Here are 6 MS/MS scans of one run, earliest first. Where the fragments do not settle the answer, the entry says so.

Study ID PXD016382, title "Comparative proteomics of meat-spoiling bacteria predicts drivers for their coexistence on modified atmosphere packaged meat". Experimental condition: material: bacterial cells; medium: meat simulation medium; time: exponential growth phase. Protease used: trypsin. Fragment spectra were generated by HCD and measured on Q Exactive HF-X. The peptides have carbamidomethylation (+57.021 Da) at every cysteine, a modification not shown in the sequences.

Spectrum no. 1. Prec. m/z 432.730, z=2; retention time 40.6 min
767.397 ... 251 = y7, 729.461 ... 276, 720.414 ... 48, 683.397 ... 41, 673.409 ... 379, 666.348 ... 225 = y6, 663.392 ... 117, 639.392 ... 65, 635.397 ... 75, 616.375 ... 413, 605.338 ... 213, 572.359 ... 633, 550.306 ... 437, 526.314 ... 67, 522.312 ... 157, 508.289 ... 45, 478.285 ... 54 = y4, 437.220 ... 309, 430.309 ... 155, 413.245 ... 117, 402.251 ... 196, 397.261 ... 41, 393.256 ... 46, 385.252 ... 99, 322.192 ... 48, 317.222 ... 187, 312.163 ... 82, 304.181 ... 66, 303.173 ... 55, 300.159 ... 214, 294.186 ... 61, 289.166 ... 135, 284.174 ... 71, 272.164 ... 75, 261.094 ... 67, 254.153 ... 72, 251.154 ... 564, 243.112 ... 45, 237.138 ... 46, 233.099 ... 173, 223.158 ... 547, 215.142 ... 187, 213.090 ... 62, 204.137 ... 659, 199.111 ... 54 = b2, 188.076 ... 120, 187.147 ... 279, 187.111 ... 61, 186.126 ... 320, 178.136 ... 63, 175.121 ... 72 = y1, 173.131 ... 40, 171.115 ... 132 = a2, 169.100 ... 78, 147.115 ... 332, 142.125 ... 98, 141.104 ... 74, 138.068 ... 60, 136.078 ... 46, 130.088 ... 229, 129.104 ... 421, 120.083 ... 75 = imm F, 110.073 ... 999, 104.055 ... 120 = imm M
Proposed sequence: PTGMFGVR (0.55); else another sequence or form (0.45)

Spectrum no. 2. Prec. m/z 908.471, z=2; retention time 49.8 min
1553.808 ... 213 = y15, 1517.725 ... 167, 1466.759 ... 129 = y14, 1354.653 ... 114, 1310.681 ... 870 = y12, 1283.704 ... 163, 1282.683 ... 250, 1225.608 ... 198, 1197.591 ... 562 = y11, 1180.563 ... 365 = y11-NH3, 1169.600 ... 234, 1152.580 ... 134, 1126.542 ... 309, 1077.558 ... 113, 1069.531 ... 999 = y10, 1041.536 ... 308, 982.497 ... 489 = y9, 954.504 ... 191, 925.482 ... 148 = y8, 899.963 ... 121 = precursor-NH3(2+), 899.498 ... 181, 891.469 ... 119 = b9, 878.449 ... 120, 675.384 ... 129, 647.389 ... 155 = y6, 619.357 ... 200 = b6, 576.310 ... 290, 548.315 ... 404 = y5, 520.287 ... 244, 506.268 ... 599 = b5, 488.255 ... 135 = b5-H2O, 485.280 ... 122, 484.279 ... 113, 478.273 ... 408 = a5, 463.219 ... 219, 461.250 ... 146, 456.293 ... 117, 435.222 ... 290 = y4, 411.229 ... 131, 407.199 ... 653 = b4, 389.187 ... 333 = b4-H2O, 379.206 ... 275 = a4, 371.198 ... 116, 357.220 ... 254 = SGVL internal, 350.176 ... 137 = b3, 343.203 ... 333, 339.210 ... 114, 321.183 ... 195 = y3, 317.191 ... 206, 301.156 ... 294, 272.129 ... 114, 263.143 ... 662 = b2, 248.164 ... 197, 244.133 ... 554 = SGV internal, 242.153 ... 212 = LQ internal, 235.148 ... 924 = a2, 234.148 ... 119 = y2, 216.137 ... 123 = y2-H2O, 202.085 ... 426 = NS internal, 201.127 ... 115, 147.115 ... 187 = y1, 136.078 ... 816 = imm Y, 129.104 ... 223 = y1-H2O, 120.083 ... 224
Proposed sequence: VYSGVLQSGS(fo)YVLNSSK (0.80); else another sequence or form (0.20)

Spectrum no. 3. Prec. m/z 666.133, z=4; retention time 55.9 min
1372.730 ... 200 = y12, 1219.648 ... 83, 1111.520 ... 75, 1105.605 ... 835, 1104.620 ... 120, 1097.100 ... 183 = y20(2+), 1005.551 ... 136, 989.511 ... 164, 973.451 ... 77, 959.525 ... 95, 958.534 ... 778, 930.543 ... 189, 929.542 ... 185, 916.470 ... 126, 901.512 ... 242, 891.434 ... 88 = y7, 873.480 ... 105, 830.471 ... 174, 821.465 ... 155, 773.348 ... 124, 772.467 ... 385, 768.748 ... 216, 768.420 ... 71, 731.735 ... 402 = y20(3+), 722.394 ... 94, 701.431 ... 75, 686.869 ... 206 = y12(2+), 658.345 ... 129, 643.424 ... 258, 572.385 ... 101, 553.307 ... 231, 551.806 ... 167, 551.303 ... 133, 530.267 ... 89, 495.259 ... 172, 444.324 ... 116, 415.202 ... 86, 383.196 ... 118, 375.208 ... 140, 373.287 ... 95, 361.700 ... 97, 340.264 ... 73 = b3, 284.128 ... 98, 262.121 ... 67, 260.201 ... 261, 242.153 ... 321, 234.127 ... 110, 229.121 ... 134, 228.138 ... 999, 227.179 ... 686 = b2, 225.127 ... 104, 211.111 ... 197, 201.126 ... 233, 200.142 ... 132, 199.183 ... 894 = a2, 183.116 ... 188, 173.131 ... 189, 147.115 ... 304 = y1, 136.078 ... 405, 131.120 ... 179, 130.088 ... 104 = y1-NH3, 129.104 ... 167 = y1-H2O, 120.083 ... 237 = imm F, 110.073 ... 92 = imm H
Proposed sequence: LIIQPSSSLLHVPITVAHETTFEK selected as M+1 (0.90)
Mods: none
Formula: C122H198N30O36
Cleavages seen: 6 of 23
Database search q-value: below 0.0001
Taxon: Brochothrix thermosphacta

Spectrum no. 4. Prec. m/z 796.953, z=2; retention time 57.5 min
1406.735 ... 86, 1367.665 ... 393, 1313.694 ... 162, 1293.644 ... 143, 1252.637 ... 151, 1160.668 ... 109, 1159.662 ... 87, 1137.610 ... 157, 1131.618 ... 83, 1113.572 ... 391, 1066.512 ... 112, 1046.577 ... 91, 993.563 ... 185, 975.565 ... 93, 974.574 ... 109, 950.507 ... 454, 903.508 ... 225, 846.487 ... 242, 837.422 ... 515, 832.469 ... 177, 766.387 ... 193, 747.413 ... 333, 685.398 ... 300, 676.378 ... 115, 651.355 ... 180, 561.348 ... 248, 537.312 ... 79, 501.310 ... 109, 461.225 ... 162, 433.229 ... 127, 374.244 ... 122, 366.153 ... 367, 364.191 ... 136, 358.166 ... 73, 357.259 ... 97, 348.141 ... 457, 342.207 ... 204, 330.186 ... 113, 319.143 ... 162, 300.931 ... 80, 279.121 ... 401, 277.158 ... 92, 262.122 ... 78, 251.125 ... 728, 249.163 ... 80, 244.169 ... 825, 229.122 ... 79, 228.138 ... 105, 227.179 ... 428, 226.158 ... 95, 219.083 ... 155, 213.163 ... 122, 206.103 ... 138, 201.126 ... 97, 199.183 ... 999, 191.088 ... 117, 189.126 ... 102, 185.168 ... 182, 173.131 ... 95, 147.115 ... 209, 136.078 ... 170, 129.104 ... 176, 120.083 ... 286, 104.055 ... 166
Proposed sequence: no peptide assigned

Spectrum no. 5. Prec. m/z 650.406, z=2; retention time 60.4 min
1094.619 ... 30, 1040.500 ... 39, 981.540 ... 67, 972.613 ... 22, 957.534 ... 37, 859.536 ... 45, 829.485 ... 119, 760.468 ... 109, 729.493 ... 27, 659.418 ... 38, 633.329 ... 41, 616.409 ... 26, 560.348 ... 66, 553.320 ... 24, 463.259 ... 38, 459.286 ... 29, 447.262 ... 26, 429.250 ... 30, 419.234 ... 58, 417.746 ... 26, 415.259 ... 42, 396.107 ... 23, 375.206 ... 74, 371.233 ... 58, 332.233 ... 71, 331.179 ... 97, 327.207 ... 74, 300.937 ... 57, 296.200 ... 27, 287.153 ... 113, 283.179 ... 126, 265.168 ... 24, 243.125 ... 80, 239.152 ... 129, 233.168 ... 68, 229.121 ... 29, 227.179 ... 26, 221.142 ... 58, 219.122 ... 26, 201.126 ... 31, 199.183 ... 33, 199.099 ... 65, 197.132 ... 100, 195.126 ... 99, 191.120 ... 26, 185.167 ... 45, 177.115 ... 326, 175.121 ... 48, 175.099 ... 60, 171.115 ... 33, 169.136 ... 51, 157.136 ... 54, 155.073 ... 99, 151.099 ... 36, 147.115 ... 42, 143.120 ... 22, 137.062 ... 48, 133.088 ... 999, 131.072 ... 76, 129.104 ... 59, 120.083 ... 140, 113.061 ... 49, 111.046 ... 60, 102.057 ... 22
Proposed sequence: no peptide assigned

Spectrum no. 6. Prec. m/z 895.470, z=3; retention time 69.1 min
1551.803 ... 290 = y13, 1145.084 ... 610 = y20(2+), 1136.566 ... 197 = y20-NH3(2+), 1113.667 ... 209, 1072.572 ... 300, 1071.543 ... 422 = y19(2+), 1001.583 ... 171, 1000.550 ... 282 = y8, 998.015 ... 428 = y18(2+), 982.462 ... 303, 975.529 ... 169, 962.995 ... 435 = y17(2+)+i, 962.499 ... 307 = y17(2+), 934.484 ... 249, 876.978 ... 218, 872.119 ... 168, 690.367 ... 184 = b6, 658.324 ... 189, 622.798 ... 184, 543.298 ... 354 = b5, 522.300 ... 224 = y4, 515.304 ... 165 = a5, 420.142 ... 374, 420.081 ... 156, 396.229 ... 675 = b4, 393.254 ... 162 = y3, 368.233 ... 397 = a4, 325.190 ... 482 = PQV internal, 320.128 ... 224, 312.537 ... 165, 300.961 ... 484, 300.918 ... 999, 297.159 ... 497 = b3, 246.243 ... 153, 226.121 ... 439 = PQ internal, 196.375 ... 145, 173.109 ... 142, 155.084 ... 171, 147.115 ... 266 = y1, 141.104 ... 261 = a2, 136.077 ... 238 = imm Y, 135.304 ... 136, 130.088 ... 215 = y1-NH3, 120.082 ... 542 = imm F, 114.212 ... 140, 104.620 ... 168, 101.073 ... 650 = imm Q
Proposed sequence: APQVFFAGN(deam)SISSTYLHDLIEFVK (0.75); else another sequence or form (0.25)